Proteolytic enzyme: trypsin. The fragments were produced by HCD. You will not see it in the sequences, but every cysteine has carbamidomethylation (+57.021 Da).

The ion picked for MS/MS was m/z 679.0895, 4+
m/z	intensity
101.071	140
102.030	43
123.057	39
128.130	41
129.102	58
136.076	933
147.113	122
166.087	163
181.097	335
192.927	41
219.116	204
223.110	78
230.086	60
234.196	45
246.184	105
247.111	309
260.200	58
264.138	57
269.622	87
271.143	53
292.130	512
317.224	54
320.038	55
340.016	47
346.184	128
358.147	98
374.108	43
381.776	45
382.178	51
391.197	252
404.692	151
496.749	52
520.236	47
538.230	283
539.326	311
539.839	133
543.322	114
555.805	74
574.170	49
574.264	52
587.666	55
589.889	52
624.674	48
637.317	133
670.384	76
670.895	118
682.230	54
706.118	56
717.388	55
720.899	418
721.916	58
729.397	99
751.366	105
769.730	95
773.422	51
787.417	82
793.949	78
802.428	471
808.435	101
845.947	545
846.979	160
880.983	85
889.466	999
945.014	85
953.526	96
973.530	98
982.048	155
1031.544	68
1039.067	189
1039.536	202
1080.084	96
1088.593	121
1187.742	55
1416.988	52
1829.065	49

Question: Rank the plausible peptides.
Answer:
1. YQVM(ox)VNGQSSYTFDHRIKPEAVK, 99%

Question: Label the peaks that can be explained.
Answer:
Imm-Q 101.071
y1-H2O 129.102
Imm-Y 136.076
y1 147.113
internal VM(ox)-CO 219.116
y2 246.184
internal VM(ox) 247.111
a2 264.138
b2 292.130
y3 317.224
b3 391.197
b4 538.230
y9++ 539.326
y5 543.322
y11++ 670.384
y12++ 720.899
y13++ 802.428
y14++ 845.947
y15++ 889.466